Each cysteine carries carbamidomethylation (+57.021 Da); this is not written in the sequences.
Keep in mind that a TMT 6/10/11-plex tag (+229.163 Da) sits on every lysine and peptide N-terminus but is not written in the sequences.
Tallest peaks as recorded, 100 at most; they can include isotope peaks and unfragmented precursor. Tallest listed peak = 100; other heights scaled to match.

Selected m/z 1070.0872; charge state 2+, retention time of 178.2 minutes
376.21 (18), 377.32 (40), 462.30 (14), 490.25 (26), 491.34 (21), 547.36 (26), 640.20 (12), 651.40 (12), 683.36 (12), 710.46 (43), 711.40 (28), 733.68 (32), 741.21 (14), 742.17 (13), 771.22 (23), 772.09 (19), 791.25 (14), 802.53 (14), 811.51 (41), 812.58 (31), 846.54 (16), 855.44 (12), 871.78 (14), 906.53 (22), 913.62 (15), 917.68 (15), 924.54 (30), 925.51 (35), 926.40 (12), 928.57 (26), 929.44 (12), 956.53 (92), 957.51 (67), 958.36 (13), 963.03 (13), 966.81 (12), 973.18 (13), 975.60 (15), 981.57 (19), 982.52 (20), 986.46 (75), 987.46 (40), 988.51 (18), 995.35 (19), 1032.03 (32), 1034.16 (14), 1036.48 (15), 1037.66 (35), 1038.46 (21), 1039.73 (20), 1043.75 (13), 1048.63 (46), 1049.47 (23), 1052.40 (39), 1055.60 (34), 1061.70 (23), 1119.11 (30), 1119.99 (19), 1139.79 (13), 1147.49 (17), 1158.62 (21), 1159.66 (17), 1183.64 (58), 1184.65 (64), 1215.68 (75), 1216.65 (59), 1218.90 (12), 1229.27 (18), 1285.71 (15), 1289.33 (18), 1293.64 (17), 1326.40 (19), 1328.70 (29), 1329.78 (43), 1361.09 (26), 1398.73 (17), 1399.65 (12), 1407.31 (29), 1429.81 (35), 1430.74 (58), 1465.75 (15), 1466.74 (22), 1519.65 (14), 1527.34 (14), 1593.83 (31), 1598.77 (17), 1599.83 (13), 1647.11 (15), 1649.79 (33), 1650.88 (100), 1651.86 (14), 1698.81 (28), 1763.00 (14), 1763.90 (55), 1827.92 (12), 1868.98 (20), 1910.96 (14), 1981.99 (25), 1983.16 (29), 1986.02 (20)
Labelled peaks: y8 = 855.44; y9 = 956.53; y11 = 1158.62; y12 = 1215.68; y13 = 1328.70; y14 = 1429.81; y16 = 1649.79; y17 = 1763.00; b1 = 377.32; b2 = 490.25; b3 = 547.36; b4 = 710.46; b5 = 811.51; b6 = 924.54; b7 = 981.57; b9 = 1183.64; b11 = 1398.73; b13 = 1598.77; b6-H2O = 906.53; a2 = 462.30; y9 isotope = 957.51; y11 isotope = 1159.66; y12 isotope = 1216.65; b11 isotope = 1399.65; b13 isotope = 1599.83
Suggested sequence: FIGYTLGSDTNTVVGLPR (very strong, 99%)
PTMs: only the fixed ones | Precursor mass error: +1.1 ppm | Matched intensity: 32% | Backbone bonds with an ion: 11 of 17 | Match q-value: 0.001 | Protein match: Striatin-interacting protein 1 (STRIP1, Q5VSL9) | Protein positions: 444-461 | Organism: Homo sapiens | Neutral mass: 2138.160 Da | Order not fixed by the main ion series: S8-D9, T12-V13, V14-R18

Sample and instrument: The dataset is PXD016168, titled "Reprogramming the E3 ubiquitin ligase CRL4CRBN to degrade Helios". The sample was taken from Homo sapiens. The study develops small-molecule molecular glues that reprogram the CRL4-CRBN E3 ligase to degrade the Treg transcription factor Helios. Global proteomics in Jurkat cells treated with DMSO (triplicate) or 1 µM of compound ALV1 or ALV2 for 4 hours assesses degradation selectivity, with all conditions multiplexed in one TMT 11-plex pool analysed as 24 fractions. Cleaved with trypsin. The peptide ions were fragmented by CID; the mass spectrometer was Orbitrap Fusion Lumos. Low-resolution MS/MS; allow 0.5 m/z on fragment masses.